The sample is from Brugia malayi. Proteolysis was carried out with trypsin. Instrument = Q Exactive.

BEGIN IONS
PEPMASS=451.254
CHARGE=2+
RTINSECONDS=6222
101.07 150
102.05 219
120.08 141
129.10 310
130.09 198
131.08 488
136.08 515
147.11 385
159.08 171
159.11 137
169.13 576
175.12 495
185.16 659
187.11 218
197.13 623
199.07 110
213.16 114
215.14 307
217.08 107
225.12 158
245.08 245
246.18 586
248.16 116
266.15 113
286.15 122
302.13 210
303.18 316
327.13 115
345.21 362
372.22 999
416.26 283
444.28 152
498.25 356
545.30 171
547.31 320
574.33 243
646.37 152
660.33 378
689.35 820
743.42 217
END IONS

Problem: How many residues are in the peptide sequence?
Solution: It has 9 residues.

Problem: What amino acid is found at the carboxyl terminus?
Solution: That is lysine (K).

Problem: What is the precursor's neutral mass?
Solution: 900.493 Da, where the mass equals 2 times (m/z − 1.00728).

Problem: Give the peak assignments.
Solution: y1-H2O at 129.10; y1-NH3 at 130.09; a2 at 131.08; y1 at 147.11; b2 at 159.08; y2 at 246.18; internal-SVD at 302.13; y7 2+ at 372.22; internal-PVSVD at 498.25; y5 at 547.31; y6 at 646.37; y7 at 743.42

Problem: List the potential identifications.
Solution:
* SAPVSVDVK 0.99

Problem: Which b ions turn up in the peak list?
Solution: b2.

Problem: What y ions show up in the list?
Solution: y1, y2, y5, y6 and y7.